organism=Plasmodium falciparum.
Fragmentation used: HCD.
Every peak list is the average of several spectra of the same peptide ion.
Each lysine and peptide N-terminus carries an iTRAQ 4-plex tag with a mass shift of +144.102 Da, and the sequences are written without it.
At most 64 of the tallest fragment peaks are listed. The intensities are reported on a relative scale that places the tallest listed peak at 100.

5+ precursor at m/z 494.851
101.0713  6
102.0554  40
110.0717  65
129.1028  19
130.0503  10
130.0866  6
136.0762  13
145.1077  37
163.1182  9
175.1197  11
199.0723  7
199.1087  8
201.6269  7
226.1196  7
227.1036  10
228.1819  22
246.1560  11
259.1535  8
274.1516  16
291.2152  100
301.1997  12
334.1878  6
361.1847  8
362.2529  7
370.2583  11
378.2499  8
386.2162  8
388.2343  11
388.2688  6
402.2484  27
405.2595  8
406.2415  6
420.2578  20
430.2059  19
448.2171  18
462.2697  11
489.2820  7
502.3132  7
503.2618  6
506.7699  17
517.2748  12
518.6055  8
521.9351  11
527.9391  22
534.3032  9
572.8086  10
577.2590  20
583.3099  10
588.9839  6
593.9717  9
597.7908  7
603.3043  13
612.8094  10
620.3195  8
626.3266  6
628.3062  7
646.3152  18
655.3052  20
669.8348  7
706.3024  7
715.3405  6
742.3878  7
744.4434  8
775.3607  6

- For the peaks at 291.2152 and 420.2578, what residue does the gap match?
  Observed difference: 129.0426. Matching residue: glutamate (E). Residue mass: 129.0426.

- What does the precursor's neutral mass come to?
  It comes to 2469.219 Da, via (m/z − 1.00728) × 5.

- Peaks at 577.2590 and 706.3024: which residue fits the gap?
  Gap: 129.0434 | Match: glutamate (E) | Residue mass: 129.0426

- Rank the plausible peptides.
  ESSEETKDDKPEENEK [99%]

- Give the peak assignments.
  Imm-E at 102.0554, whole tag at 145.1077, internal PE-CO at 199.1087, y2-H2O^2 at 201.6269, internal PE at 227.1036, a1 at 246.1560, b1 at 274.1516, y1 at 291.2152, b2 at 361.1847, internal KP at 370.2583, internal KD at 388.2343, y2-H2O at 402.2484, y2 at 420.2578, b3-H2O at 430.2059, b3 at 448.2171, internal TKD at 489.2820, internal KDD at 503.2618, y3-NH3 at 517.2748, b10^3 at 527.9391, y3 at 534.3032, y7-NH3^2 at 572.8086, b4 at 577.2590, y11^3 at 588.9839, b8^2 at 597.7908, b12^3 at 603.3043, b13^3 at 646.3152, b9^2 at 655.3052, b5 at 706.3024, y5-NH3 at 775.3607

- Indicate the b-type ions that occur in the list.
  b1, b2, b3, b4, b5, b8, b9, b10, b12 and b13.

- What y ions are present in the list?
  y1, y2, y3 and y11.